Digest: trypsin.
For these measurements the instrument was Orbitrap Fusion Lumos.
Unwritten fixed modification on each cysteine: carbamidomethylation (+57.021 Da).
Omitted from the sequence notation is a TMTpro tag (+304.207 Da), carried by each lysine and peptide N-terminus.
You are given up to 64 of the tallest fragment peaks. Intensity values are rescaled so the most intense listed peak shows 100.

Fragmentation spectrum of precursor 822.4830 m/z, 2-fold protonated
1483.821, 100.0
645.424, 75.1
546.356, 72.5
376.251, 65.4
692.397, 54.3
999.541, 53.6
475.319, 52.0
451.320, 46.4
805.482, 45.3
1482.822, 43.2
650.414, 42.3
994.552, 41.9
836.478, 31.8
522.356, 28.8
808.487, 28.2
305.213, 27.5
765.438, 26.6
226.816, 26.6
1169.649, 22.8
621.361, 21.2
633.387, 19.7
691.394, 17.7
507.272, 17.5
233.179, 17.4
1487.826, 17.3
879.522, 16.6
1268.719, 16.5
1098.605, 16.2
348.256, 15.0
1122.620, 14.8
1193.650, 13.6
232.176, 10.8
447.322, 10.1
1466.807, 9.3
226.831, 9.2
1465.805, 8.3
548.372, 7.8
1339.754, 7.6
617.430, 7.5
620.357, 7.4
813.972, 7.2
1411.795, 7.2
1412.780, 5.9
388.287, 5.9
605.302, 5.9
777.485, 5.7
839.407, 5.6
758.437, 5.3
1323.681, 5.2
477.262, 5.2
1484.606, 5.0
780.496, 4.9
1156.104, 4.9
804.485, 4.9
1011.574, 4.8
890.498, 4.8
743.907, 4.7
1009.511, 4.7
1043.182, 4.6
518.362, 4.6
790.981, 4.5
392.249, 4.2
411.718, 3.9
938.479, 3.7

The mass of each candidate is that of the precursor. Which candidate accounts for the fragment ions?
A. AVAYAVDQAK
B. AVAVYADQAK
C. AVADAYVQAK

Option B, AVAVYADQAK. The b and y ions that match come to 14 for A, 17 for B and 12 for C.

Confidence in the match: almost certain
Peaks accounted for: {"305.213": "whole tag", "348.256": "a(1)", "376.251": "b(1)", "447.322": "a(2)", "451.320": "y(1)", "475.319": "b(2)", "518.362": "a(3)", "522.356": "y(2)", "546.356": "b(3)", "617.430": "a(4)", "633.387": "y(3)-NH3", "645.424": "b(4)", "650.414": "y(3)", "765.438": "y(4)", "780.496": "a(5)", "808.487": "b(5)", "813.972": "precursor-NH3++", "836.478": "y(5)", "879.522": "b(6)", "994.552": "b(7)", "999.541": "y(6)", "1098.605": "y(7)", "1169.649": "y(8)", "1193.650": "b(9)", "1268.719": "y(9)"}